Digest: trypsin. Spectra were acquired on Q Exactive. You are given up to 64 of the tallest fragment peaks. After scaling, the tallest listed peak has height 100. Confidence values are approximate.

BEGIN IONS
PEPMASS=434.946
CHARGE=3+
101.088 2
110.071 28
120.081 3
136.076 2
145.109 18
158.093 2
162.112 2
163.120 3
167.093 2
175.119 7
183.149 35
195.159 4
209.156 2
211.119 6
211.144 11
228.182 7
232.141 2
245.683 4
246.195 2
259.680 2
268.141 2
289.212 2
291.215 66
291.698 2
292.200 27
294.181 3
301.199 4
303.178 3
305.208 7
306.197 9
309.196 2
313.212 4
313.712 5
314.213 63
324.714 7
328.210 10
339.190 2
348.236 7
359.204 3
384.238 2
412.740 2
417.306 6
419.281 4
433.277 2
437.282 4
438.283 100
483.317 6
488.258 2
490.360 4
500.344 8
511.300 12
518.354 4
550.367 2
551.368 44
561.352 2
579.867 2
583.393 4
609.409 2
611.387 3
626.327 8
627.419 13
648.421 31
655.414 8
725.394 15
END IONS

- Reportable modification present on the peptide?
  Yes. Reportable: an iTRAQ 4-plex tag on the N-terminus, an iTRAQ 4-plex tag on K1 and an iTRAQ 4-plex tag on K7.

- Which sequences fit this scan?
  [iTRAQ4plex]-K[iTRAQ4plex]THPLFK[iTRAQ4plex]
Match confidence: 0.99
Close rivals: none found

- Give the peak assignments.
  y1 = 291.215, y2 = 438.283, y3 = 551.368, y4 = 648.421, y4 2+ = 324.714, b1 = 417.306, b1 2+ = 209.156, b2 = 518.354, b2 2+ = 259.680, b3 = 655.414, b3 2+ = 328.210, b5 2+ = 433.277, b2-H2O = 500.344, a2 = 490.360, a3 = 627.419, int(PL-CO) = 183.149, int(PL) = 211.144, imm H = 110.071, imm F = 120.081, cleaved tag = 145.109

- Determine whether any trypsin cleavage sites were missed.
  1 in total, after K1.

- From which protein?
  Cytochrome b (Mt-Cyb, P00158), residues 6 to 12 (shared; other genes: 9).

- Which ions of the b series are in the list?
  b1, b2, b3 and b5.